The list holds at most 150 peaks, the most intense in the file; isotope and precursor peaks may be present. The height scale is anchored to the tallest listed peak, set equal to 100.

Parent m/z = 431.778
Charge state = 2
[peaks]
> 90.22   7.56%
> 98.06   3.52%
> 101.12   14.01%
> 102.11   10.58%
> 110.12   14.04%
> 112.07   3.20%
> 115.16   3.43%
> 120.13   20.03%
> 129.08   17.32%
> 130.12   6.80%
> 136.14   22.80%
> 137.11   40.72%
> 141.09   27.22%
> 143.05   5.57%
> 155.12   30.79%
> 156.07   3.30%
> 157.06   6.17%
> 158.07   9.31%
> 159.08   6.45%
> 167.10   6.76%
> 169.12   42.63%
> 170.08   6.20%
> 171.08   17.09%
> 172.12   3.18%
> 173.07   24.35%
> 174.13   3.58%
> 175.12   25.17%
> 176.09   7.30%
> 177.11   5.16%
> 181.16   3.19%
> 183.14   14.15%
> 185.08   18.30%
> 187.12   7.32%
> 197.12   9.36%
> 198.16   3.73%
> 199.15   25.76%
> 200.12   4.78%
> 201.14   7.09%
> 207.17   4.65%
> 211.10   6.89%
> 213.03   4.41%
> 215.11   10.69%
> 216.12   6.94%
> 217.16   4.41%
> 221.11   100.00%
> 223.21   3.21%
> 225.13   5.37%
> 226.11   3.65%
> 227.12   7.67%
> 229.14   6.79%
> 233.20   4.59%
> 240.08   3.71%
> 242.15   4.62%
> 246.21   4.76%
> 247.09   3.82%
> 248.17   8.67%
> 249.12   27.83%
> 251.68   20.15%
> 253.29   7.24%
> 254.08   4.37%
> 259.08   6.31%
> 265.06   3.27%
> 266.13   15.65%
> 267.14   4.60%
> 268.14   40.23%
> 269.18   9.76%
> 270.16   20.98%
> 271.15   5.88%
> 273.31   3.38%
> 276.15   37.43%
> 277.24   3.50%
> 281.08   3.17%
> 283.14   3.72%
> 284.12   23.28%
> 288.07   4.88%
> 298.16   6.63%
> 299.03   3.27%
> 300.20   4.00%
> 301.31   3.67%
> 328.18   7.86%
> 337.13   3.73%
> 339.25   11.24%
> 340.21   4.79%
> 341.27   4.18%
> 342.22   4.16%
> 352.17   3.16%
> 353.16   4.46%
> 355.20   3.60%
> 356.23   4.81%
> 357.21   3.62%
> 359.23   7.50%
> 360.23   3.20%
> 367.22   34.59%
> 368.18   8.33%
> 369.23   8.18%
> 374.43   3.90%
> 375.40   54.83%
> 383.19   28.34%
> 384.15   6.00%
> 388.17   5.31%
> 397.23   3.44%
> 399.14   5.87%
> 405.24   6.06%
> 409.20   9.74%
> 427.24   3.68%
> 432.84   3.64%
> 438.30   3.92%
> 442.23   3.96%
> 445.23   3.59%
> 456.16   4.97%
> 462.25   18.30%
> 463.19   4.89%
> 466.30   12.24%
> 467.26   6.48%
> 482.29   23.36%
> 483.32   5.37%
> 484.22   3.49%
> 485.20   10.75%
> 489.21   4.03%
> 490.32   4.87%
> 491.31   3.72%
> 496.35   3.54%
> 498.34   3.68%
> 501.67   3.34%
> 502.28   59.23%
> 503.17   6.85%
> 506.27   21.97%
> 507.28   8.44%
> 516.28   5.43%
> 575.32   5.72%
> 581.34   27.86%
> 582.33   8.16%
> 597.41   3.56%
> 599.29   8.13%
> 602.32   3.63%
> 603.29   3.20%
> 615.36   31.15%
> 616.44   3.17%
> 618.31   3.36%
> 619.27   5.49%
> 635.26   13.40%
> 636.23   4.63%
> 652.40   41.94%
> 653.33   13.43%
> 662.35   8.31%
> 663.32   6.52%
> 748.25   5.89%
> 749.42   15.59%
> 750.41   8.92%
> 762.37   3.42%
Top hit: IPAVVVEK(+8.01)
How sure: near certain, 99%
Molecular formula: C34[13C]6H71N7[15N]2O11 | Calculated monoisotopic mass: 861.5415 Da | Cleavages seen: 7 of 7 | Measured neutral mass: 861.541 Da
Peak identities:
137.11	y1-H2O
155.12	y1
183.14	a2
211.10	b2
266.13	y2-H2O
284.12	y2
375.40	y7++
383.19	y3
384.15	y3 isotope
462.25	b5-H2O
463.19	b5-H2O isotope
482.29	y4
483.32	y4 isotope
581.34	y5
582.33	y5 isotope
652.40	y6
653.33	y6 isotope
749.42	y7
750.41	y7 isotope

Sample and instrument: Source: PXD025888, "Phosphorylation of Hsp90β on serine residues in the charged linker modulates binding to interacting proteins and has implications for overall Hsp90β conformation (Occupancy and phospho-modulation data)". The sample material stems from Homo sapiens. Instrument of acquisition: Orbitrap Fusion. Low-resolution MS/MS; allow 0.5 m/z on fragment masses.